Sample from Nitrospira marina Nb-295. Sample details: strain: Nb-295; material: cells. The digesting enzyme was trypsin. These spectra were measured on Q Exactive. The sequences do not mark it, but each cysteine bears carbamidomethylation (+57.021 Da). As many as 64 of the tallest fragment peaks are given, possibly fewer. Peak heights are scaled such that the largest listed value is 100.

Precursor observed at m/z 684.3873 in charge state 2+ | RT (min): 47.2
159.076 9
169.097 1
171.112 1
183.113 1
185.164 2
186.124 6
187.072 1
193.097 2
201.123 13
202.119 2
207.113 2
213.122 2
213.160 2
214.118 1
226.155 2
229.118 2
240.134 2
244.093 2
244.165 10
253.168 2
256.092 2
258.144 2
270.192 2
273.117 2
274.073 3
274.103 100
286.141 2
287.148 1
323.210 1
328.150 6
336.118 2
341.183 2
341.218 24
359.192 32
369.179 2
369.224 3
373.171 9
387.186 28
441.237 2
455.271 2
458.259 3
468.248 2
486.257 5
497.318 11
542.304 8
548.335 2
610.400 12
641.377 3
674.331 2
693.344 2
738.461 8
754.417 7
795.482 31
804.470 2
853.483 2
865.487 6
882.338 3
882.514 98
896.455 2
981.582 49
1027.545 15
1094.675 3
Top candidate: TGDIVSGQIRPPK
Assignment confidence: almost certain
Modified residues: none; Molecular formula: C59H102N18O19; Calculated monoisotopic mass: 1366.7569 Da; Error: +2.3 ppm; Matched intensity: 84%; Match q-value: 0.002; Order not shown by the fragments: T1-G2, P12-K13
Peak labels:
274.103,b3+
882.514,y8+
981.582,y9+
359.192,a4+
795.482,y7+
387.186,b4+
341.218,y3+
1027.545,b10+
201.123,internal DI-CO
610.400,y5+
497.318,y4+
244.165,y2+
159.076,b2+
738.461,y6+
865.487,y8-NH3+
486.257,b5+
1094.675,y10+
458.259,a5+
185.164,internal IV-CO
229.118,internal DI
213.160,internal IV
468.248,b5-H2O+
369.179,b4-H2O+
455.271,internal GQIR
270.192,internal IR
226.155,y2-H2O+
256.092,b3-H2O+
286.141,internal GDI
273.117,internal SGQ
323.210,y3-H2O+